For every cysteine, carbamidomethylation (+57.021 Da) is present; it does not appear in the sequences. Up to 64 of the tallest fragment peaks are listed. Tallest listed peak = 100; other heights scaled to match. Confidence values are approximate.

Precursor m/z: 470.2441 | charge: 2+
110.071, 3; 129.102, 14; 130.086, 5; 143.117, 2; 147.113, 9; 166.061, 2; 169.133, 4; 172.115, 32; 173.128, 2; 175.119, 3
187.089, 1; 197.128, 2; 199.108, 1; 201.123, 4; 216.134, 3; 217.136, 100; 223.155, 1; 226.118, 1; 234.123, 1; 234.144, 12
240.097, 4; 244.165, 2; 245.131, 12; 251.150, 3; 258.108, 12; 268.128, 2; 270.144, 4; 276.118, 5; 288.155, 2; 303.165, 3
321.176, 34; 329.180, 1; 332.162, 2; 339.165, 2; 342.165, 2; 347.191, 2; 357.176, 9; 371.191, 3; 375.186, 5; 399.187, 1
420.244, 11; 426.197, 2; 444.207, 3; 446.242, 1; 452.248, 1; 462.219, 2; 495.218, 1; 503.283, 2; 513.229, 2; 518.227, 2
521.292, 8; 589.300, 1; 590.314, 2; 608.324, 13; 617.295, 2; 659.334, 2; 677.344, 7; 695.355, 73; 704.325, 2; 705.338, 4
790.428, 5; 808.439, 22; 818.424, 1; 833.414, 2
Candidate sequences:
1) MLSSTVSSK, 0.99
Formula: C38H70N10O15S; Precursor mass error: -0.7 ppm; Intensity explained: 76%; Bonds covered: 8 of 8; Taxon: Homo sapiens
Fragment annotation: 147.113 (y1); 234.144 (y2); 321.176 (y3); 420.244 (y4); 521.292 (y5); 608.324 (y6); 695.355 (y7); 808.439 (y8); 245.131 (b2); 332.162 (b3); 129.102 (y1-H2O); 130.086 (y1-NH3); 216.134 (y2-H2O); 303.165 (y3-H2O); 503.283 (y5-H2O); 590.314 (y6-H2O); 677.344 (y7-H2O); 790.428 (y8-H2O); 217.136 (a2); 173.128 (int LS-CO); 201.123 (int LS); 258.108 (int SST-H2O); 270.144 (int LSS-H2O); 276.118 (int SST); 288.155 (int LSS); 375.186 (int SSTV)

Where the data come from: The sample was prepared from Homo sapiens. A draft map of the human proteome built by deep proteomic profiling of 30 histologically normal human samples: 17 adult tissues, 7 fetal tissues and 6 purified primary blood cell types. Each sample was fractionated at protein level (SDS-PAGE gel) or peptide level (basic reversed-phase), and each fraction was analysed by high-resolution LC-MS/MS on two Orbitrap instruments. Recorded for this sample: clinical group: histologically normal; time: adult; material: CD8+ T cells; extract: basic reversed-phase peptide fractionation; method: basic reversed-phase fractionation, LTQ Orbitrap Elite; fraction: 08. Fragmentation was done with HCD.